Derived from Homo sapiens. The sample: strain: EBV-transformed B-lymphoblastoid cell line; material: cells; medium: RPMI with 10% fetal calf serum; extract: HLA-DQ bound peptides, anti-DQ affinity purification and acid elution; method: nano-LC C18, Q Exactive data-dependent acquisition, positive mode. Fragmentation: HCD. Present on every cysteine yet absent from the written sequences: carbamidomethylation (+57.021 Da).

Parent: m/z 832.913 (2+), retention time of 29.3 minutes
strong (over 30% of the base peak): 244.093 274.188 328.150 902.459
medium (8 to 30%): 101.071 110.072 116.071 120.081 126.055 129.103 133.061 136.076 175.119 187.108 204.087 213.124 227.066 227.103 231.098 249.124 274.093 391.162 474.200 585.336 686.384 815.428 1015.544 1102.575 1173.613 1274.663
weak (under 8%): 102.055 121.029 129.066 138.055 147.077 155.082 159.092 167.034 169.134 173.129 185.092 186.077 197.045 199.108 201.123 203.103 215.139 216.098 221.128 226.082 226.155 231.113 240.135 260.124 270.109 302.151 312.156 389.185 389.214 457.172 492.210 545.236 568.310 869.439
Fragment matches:
* 175.119 = y(1)
* 274.188 = y(2)
* 389.214 = y(3)
* 585.336 = y(5)
* 686.384 = y(6)
* 815.428 = y(7)
* 902.459 = y(8)
* 1015.544 = y(9)
* 1102.575 = y(10)
* 1173.613 = y(11)
* 1274.663 = y(12)
* 244.093 = b(2)
* 391.162 = b(3)
* 492.210 = b(4)
* 568.310 = y(5)-NH3
* 226.082 = b(2)-H2O
* 227.066 = b(2)-NH3
* 474.200 = b(4)-H2O
* 545.236 = b(5)-H2O
* 216.098 = a(2)
* 173.129 = internal SI-CO
* 199.108 = internal TP
* 201.123 = internal SI
* 203.103 = internal ET-CO
* 221.128 = internal FT-CO
* 231.098 = internal ET
* 231.113 = internal FT-H2O
* 249.124 = internal FT
* 260.124 = internal TAS
* 312.156 = internal PVD
* 328.150 = internal ETP
* 101.071 = imm. Q
* 102.055 = imm. E
* 120.081 = imm. F
Sequence: DQFTASISETPVDVR (99%)
Molecular formula: C71H113N19O27
Calculated mass: 1663.8053 Da
Share of listed intensity explained: 69%
Bond coverage: 12 of 14
From protein: Amyloid beta precursor like protein 2 (APLP2, Q06481)
Order not shown by the fragments: D1-Q2, P11-V12